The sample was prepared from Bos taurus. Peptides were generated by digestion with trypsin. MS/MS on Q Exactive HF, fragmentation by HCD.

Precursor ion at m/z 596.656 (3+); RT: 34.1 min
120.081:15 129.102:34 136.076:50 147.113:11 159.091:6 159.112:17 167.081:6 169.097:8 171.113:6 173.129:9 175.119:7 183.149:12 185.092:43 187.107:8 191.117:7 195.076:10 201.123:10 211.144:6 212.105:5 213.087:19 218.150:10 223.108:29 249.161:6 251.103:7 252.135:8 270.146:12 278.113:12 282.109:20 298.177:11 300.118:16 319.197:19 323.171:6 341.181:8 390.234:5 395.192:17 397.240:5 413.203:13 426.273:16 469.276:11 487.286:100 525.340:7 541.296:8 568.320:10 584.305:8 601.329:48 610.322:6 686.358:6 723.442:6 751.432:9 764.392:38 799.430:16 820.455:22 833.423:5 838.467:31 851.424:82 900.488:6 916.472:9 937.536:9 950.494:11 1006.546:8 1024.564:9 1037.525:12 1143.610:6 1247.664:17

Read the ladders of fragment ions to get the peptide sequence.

The 3+ precursor at m/z 596.656 corresponds to a neutral mass of 1786.946 Da.

y series (read from the C-terminus; start 19.018, water plus a proton):
y1 147.113: +128.095 = K
y2 218.150: +71.037 = A
y3 319.197: +101.047 = T
y4 390.234: +71.037 = A
y5 487.286: +97.052 = P
y6 601.329: +114.043 = N
y7 764.392: +163.063 = Y
y8 851.424: +87.032 = S
y9 950.494: +99.070 = V
y10 1037.525: +87.031 = S
y12 1247.664: +210.139 = a gap, perhaps L/I + P
Last y ion to MH+: 540.29 = unidentified residues

b series (read from the N-terminus; start 1.007, a proton):
b2 213.087: +212.080 = a gap, perhaps D + P
b3 300.118: +87.031 = S
b4 413.203: +113.085 = L/I
b5 541.296: +128.093 = K
b7 751.432: +210.136 = a gap, perhaps L/I + P
b8 838.467: +87.035 = S
b9 937.536: +99.069 = V
b10 1024.564: +87.028 = S

Together the steps give [212.080]SLK[210.136]SVSYNPATAK, with each open stretch written as its mass. L = Leu or Ile.

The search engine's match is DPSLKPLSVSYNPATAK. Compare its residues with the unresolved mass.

- DP: calculated 212.080, observed 212.080
- PL: calculated 210.137, observed 210.136
The whole peptide comes to 1786.947 Da, against 1786.946 measured.

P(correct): 99%
Assigned peaks:
  147.113 y1 +K
  218.150 y2 +A
  319.197 y3 +T
  390.234 y4 +A
  487.286 y5 +P
  601.329 y6 +N
  764.392 y7 +Y
  851.424 y8 +S
  950.494 y9 +V
  1037.525 y10 +S
  1247.664 y12 +PL
  213.087 b2 +DP
  300.118 b3 +S
  413.203 b4 +L
  541.296 b5 +K
  751.432 b7 +PL
  838.467 b8 +S
  937.536 b9 +V
  469.276 b9(2+)
  1024.564 b10 +S
  129.102 y1-H2O
  201.123 y2-NH3
  187.107 y4-NH3(2+)
  584.305 y6-NH3
  195.076 b2-H2O
  282.109 b3-H2O
  395.192 b4-H2O
  820.455 b8-H2O
  1006.546 b10-H2O
  185.092 a2
  723.442 a7
  169.097 PA internal
  183.149 PL-CO internal
  211.144 PL internal
  212.105 NP internal
  223.108 SY-CO internal
  251.103 SY internal
  252.135 PAT-H2O internal
  270.146 PAT internal
  278.113 YN internal
  298.177 PSL internal
  341.181 PATA internal
  426.273 PSLK internal
  136.076 Y immonium